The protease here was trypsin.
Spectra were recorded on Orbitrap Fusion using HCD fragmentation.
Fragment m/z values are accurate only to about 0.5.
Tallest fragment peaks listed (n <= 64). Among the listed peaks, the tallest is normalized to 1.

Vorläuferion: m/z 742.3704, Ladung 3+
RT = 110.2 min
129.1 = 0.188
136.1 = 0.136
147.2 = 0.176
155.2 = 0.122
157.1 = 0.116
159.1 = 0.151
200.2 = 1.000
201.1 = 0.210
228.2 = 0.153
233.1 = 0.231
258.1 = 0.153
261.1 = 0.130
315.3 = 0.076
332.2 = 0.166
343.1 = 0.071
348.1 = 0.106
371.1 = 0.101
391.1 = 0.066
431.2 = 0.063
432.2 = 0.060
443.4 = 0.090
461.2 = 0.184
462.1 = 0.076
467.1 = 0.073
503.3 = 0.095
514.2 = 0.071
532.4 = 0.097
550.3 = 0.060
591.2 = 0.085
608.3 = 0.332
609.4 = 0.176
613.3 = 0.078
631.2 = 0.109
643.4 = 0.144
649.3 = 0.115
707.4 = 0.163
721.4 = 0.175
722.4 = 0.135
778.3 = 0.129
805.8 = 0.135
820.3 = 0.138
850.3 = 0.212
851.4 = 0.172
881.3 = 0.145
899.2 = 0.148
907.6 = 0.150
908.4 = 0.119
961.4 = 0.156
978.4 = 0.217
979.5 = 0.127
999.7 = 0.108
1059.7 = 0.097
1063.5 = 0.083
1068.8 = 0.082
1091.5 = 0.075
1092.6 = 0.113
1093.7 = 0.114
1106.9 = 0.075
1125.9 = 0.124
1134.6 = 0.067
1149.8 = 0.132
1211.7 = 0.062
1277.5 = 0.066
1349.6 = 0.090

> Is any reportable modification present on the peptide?
Modifications to report: none.

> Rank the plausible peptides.
NIPYSTTVEELQEIFENAK
Conf.: near certain

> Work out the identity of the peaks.
200.2 -> a2+ or y2-H2O+, 608.3 -> y5+, 978.4 -> y8+, 850.3 -> y7+, 129.1 -> y1-H2O+, 461.2 -> y4+, 147.2 -> y1+, 609.4 -> y5+ M+1, 721.4 -> y6+, 332.2 -> y3+, 228.2 -> b2+, 136.1 -> immonium Y, 979.5 -> y8+ M+1, 999.7 -> y17++, 503.3 -> b9++, 1349.6 -> y11+, 462.1 -> y4+ M+1, 315.3 -> y3-NH3+, 1091.5 -> y9+, 1134.6 -> b10+

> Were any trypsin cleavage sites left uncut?
None present.

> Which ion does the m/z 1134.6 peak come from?
That peak, m/z 1134.6, is b10+: the first 10 residues (NIPYSTTVEE), charge 1+.